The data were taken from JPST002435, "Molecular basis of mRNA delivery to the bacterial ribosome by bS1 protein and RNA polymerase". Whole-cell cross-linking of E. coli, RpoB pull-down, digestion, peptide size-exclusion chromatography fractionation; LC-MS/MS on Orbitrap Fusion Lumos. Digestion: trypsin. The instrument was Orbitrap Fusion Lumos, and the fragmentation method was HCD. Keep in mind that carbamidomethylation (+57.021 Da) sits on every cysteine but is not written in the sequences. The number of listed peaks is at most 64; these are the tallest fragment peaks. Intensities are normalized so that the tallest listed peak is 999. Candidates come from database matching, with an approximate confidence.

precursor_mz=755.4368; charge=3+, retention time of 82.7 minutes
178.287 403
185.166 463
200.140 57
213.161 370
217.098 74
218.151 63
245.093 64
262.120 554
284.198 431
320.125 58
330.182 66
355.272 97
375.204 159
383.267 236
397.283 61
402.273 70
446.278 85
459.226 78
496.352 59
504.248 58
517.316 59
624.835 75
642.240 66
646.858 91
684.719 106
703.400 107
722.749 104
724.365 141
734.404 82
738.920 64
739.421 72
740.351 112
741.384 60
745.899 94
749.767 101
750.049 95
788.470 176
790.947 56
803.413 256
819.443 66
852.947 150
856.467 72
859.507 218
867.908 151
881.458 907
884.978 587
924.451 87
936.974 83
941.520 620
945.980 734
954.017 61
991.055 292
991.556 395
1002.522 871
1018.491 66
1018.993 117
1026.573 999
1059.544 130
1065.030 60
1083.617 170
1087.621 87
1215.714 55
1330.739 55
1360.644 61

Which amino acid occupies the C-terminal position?
That is lysine (K).

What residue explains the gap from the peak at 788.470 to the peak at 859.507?
gap=71.037; residue=alanine (A); residue mass=71.037

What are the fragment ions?
446.278  y3 +WLK
517.316  y4 +A
788.470  y7 +GTL
859.507  y8 +A
1087.621  y10 +DI
1215.714  y11 +K
1330.739  y12 +D
734.404  y13++ +H
790.947  y14++ +L
856.467  y15++ +M
884.978  y16++ +G
941.520  y17++ +I
991.055  y18++ +V
1026.573  y19++ +A
684.719  y19+++
213.161  b2 +VL
284.198  b3 +A
383.267  b4 +V
496.352  b5 +I
646.858  b12++
703.400  b13++ +I
738.920  b14++ +A
185.166  a2
355.272  a4
749.767  precursor-NH3+++
397.283  int(LAVI)
739.421  b14++ M+1
991.556  y18++ M+1

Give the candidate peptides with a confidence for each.
VLAVIGMLHDKDIAGTLAWLK
ID confidence: 99%
Could also be: -